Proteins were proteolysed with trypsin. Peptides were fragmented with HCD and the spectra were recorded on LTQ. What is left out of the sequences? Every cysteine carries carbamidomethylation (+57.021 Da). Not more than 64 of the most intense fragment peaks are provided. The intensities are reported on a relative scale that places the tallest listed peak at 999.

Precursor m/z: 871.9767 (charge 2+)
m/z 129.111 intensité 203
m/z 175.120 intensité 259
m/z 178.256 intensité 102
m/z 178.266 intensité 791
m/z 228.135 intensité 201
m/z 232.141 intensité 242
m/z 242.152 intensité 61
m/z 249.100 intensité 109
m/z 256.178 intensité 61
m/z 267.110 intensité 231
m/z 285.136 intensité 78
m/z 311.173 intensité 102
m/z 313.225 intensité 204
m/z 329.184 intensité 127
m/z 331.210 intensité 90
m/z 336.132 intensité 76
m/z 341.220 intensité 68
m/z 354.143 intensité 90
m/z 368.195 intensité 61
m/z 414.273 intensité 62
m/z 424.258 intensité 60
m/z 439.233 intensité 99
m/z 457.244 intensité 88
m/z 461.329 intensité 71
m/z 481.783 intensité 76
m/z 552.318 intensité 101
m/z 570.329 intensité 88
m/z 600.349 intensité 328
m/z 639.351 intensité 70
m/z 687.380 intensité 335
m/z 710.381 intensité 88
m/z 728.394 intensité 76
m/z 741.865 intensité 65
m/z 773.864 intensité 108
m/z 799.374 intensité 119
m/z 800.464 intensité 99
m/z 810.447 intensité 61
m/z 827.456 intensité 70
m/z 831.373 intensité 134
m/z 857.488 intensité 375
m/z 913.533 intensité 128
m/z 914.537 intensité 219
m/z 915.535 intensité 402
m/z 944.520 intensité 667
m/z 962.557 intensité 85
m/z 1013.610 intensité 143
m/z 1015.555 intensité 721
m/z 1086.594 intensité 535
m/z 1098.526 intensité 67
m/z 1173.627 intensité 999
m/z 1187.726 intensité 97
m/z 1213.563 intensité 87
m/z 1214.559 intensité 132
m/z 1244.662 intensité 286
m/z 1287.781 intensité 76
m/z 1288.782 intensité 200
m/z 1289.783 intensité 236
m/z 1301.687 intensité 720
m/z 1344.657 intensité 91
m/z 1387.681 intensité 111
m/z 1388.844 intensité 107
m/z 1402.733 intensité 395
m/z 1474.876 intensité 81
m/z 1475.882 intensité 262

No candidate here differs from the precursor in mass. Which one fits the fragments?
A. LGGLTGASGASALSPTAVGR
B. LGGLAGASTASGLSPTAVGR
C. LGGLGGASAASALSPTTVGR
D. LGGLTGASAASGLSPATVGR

Candidate D. Ion matches (b and y): 14 for A, 13 for B, 6 for C and 18 for D.

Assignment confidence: firm, 99%
Fragment matches: y1 +R at 175.120, y2 +G at 232.141, y3 +V at 331.210, y6 +PAT at 600.349, y7 +S at 687.380, y8 +L at 800.464, y9 +G at 857.488, y10 +S at 944.520, y11 +A at 1015.555, y12 +A at 1086.594, y13 +S at 1173.627, y14 +A at 1244.662, y15 +G at 1301.687, y16 +T at 1402.733, b3 +LGG at 228.135, b4 +L at 341.220, b7 +TGA at 570.329, b9 +SA at 728.394, b5-18 at 424.258, b7-18 at 552.318, b8-18 at 639.351, b9-18 at 710.381, a4 at 313.225, internal GGLT at 329.184